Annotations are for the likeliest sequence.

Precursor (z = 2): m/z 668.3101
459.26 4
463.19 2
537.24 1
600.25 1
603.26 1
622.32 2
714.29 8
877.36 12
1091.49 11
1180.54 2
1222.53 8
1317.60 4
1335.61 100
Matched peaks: y4 (463.19); y5 (600.25); y7 (714.29); y8 (877.36); y9 (1091.49); y10 (1222.53); b3 (459.26); b4 (622.32); b10 (1180.54); y9-H2O++ (537.24); precursor (1335.61)
Assignment: LMK[+86.0368]YGGHGYSH
Certainty: fairly high, 90%
Close rivals: none in contention
Theoretical neutral mass: 1334.6078 Da
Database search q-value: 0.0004
From protein: N-acetyltaurine hydrolase (Pter, Q60866)
Protein's organism: Mus musculus
Termini: one end was not made by the enzyme

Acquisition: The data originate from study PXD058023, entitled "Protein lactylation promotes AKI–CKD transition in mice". Sample from Mus musculus. Recorded for this sample: material: kidney. Protein digestion was performed with trypsin. Spectra were acquired on timsTOF Pro. The peak lists were processed by MaxQuant, which moves fragments of known charge to their 1+ m/z.